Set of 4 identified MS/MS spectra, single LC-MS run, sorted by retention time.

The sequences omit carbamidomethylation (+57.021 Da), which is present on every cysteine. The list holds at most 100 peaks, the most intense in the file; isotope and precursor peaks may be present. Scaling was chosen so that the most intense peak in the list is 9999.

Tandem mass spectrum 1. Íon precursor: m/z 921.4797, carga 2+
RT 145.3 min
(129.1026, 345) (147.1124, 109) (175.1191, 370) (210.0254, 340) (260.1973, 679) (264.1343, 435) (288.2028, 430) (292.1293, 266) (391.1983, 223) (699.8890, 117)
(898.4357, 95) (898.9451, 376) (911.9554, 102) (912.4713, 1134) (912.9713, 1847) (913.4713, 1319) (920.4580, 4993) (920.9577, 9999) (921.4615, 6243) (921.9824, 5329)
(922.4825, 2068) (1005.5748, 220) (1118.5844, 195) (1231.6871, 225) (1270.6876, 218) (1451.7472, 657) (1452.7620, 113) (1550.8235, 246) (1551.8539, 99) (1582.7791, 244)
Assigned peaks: prec-NH3 2+ = 912.9713, prec-NH3 2+ isotope = 913.4713, prec-H2O 2+ = 912.4713, y2 = 260.1973, y12 = 1451.7472, a2 = 264.1343, y1-H2O = 129.1026, b2 = 292.1293, y13 = 1550.8235, b13 = 1582.7791, y10 = 1231.6871, b3 = 391.1983, y9 = 1118.5844, y12 isotope = 1452.7620, y1 = 147.1124
Candidates:
  QYVGYLQTRPNFDLK (confidence 0.90)
Molecular formula: C85H128N22O24; Share of listed intensity explained: 21%

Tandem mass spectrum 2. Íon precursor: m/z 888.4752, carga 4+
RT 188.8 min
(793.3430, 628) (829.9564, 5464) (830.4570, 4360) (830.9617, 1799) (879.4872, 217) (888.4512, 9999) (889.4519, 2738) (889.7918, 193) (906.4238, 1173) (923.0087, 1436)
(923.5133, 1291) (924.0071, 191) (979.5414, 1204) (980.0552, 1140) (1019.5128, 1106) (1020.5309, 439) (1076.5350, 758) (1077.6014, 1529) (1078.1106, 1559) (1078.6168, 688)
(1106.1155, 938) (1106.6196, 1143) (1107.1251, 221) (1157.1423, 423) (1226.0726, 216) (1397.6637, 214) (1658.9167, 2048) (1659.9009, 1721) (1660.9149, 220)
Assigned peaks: y17 2+ = 829.9564, y17 2+ isotope = 830.4570, y17 = 1658.9167, y17 2+ 2nd isotope = 830.9617, y22 2+ isotope = 1078.1106, y22 2+ = 1077.6014, y19 2+ = 923.0087, y19 2+ isotope = 923.5133, y20 2+ = 979.5414, b8 = 906.4238, y23 2+ isotope = 1106.6196, b9 = 1019.5128, y23 2+ = 1106.1155, b10 = 1076.5350, y22 2+ 2nd isotope = 1078.6168, b7 = 793.3430, y23 2+ 2nd isotope = 1107.1251, y18 2+ = 879.4872, b13 = 1397.6637, y19 2+ 2nd isotope = 924.0071
Candidates:
  KDSQGNYIIGYTGPVISVPAGGKVETSALLYAGPK (confidence 0.90)
Molecular formula: C161H256N40O50; Share of listed intensity explained: 62%

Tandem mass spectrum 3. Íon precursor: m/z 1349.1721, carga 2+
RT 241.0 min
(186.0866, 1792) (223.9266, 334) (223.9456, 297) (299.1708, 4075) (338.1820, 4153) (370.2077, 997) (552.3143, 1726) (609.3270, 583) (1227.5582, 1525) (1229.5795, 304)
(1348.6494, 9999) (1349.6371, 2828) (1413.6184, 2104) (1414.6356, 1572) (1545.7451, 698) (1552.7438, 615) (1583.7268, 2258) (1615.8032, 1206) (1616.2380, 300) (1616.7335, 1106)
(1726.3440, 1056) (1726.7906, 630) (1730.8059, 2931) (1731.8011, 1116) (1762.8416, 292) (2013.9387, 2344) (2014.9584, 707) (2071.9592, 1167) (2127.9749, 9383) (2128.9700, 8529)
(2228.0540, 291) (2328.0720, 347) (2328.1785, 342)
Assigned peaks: y20 = 2127.9749, y20 isotope = 2128.9700, b3 = 299.1708, y15 = 1730.8059, y18 = 2013.9387, y14 = 1583.7268, y12 = 1413.6184, b2 = 186.0866, b6-H2O = 552.3143, y10 = 1227.5582, y15 isotope = 1731.8011, b4 = 370.2077, y18 isotope = 2014.9584, b7-H2O = 609.3270, y22 = 2328.0720
Candidates:
  NAIATVGGPSVFGIADNFERSEEFAV (confidence 0.90)
Molecular formula: C120H181N31O40; Share of listed intensity explained: 60%

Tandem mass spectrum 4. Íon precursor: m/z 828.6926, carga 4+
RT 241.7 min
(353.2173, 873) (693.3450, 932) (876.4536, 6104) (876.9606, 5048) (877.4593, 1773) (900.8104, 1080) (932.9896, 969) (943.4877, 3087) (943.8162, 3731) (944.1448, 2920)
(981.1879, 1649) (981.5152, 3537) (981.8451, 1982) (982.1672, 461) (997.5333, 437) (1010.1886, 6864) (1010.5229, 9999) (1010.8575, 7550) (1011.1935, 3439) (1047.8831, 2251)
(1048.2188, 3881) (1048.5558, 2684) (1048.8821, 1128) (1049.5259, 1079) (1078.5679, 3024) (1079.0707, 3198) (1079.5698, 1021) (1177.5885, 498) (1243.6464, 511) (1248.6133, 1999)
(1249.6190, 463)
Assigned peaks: y27 3+ isotope = 1010.5229, y27 3+ 2nd isotope = 1010.8575, y27 3+ = 1010.1886, y16 2+ = 876.4536, y16 2+ isotope = 876.9606, y28 3+ isotope = 1048.2188, y25 3+ isotope = 943.8162, y26 3+ isotope = 981.5152, y27 3+ 3rd isotope = 1011.1935, y19 2+ isotope = 1079.0707, y25 3+ = 943.4877, y19 2+ = 1078.5679, y25 3+ 2nd isotope = 944.1448, y28 3+ 2nd isotope = 1048.5558, y28 3+ = 1047.8831, y11 = 1248.6133, y26 3+ 2nd isotope = 981.8451, y16 2+ 2nd isotope = 877.4593, y26 3+ = 981.1879, y28 3+ 3rd isotope = 1048.8821, y9 = 1049.5259, y19 2+ 2nd isotope = 1079.5698, y17 2+ = 932.9896, y12 2+ = 693.3450, b4-H2O = 353.2173, y10 = 1177.5885, y11 isotope = 1249.6190
Candidates:
  AVISLEDVDTIYKIPGVLHAQGLDDFVVER (confidence 0.90)
Molecular formula: C150H239N37O47; Share of listed intensity explained: 97%

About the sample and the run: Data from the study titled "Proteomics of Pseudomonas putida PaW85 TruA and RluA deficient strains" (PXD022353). The sample originates from Pseudomonas putida KT2440. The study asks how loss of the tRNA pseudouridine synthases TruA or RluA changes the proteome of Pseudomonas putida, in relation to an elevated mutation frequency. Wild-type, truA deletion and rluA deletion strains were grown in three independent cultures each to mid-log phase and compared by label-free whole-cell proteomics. Sample details: strain: PaW85 (KT2440 isogenic); material: whole cells; genotype: wild type; medium: M9 glucose + casamino acids; time: mid-log phase. Enzyme used for proteolysis: trypsin. Spectrometer: LTQ Orbitrap XL.